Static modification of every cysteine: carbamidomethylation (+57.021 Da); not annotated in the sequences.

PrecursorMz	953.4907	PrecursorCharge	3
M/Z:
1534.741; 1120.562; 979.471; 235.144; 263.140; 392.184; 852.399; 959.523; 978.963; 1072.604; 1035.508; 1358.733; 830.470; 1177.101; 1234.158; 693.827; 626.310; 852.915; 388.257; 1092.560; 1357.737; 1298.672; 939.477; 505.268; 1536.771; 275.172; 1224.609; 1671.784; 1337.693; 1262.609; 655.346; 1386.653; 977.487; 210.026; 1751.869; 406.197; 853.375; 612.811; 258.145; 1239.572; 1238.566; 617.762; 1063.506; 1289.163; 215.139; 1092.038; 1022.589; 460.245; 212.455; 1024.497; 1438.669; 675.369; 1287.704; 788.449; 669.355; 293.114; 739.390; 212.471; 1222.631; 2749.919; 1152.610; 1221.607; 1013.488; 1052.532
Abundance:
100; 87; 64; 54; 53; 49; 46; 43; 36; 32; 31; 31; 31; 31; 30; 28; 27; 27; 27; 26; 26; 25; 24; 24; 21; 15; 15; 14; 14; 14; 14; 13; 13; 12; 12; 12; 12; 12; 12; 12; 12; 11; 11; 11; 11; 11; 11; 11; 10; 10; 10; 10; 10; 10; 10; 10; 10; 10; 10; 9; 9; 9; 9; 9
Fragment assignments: y8+ = 977.487; y10+ +MI = 1221.607; y13+ +PSE = 1534.741; y14+ +H = 1671.784; y17++ +GEV = 978.963; y18++ +L = 1035.508; y19++ +L = 1092.038; y20++ +G = 1120.562; y21++ +L = 1177.101; b2+ +VY = 263.140; b3+ +E = 392.184; b4+ +L = 505.268; b6+ +LG = 675.369; b7+ +L = 788.449; y23-H2O++ = 1289.163; a2+ = 235.144; int YEL = 406.197; y17++ isotope = 979.471
Proposed sequence: VYELLGLLGEVHPSEMINNAENLFR isolated at M+1
Estimated probability: 0.90
Chemical formula: C128H201N33O39S; Intensity explained: 44%; Protein: DNA-dependent protein kinase catalytic subunit (PRKDC, P78527); Residues: 174-198; Neutral mass: 2857.450 Da (M+1 peak)

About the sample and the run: The biological source of the sample is Homo sapiens. Experimental condition: material: lung tissue; clinical group: lung adenocarcinoma tumor; method: nanoLC-MS/MS, Q Exactive Plus, data-dependent, label-free. The protein sample was treated with trypsin for digestion. MS2 fragmentation method: HCD.